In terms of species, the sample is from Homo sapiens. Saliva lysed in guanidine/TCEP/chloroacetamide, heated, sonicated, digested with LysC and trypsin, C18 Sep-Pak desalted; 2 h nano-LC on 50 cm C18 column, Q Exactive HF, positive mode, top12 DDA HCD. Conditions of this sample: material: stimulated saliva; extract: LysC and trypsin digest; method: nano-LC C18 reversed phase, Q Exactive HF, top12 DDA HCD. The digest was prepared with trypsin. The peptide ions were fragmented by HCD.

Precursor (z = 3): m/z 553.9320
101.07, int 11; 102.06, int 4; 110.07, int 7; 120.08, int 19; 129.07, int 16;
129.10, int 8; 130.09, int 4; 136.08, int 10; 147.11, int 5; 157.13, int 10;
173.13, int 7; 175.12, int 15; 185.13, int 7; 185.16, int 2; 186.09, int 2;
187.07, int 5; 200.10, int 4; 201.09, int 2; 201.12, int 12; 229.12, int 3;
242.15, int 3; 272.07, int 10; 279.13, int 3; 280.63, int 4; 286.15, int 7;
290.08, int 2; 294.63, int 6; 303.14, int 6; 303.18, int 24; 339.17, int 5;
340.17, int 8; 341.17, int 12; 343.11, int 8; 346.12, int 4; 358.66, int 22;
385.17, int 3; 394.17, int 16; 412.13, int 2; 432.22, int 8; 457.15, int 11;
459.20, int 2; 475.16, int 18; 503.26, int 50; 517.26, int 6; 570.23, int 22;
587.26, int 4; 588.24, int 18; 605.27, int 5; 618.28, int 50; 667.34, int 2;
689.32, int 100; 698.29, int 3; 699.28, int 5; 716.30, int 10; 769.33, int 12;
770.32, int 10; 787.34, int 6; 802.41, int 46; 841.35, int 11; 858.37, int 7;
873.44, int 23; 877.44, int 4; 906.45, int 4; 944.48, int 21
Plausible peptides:
- QC(cam)AN(deam)LQAAIADAEQR - 0.65
- Q(deam)C(cam)ANLQAAIADAEQR - 0.30
Peak identities, taking the likeliest candidate:
a1 101.07
imm(E) 102.06
internal AI-28 157.13
y1 175.12
internal AI 185.13
internal AN(deam) 187.07
internal QA 200.10
internal AE 201.09
internal N(deam)L-28 201.12
internal N(deam)L 229.12
internal LQ 242.15
b2-17 272.07
y2-17 286.15
y2 303.18
b3-17 343.11
y3 432.22
b4-18 457.15
b4 475.16
y4 503.26
b5-18 570.23
b5 588.24
y5 618.28
y6 689.32
b6-18 698.29
b6-17 699.28
b6 716.30
b7-18 769.33
b7-17 770.32
b7 787.34
y7 802.41
b8-17 841.35
b8 858.37
y8 873.44
y9 944.48